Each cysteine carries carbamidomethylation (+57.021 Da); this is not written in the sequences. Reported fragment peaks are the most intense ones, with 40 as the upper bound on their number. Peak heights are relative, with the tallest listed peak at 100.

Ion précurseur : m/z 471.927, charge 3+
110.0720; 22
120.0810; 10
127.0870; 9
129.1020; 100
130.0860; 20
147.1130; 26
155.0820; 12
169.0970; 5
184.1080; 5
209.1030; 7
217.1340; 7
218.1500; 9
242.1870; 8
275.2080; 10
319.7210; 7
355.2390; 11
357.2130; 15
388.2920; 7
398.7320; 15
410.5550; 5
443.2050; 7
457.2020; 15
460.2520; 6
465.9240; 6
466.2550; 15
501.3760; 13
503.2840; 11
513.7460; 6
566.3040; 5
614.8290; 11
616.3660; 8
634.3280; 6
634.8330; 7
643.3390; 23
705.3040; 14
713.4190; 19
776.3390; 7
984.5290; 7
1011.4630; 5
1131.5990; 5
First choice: KGPFCDAHLLKK
Estimated confidence: confident
Chemical formula: C64H104N18O16S
Monoisotopic mass: 1412.7598 Da
Share of listed intensity explained: 78%
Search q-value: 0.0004
Protein match: Small ribosomal subunit protein uS19 (rpsS, Q2SU31)
Order taken from the database: C5-D6
Matched peaks: 129.10 [y1-H2O] | 147.11 [y1] | 643.34 [y11++] | 110.07 [immonium H] | 130.09 [y1-NH3] | 457.20 [b8++] | 466.26 [precursor-NH3+++] | 705.30 [b6] | 501.38 [y4] | 155.08 [int(GP)] | 614.83 [y10++] | 355.24 [y6++] | 275.21 [y2] | 120.08 [immonium F] | 127.09 [int(GP-CO)] | 242.19 [int(LK)] | 984.53 [y8] | 776.34 [b7] | 209.10 [int(AH)] | 319.72 [y5++] | 634.83 [y11-NH3++] | 388.29 [y3] | 465.92 [precursor-H2O+++] | 513.75 [b9++] | 634.33 [b11++] | 566.30 [y9++] | 169.10 [b2-NH3] | 1131.60 [y9]

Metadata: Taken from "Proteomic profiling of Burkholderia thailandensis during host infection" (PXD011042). Species in the dataset: Homo sapiens and Burkholderia thailandensis. The protein sample was treated with trypsin for digestion. The peptides were measured on Q Exactive.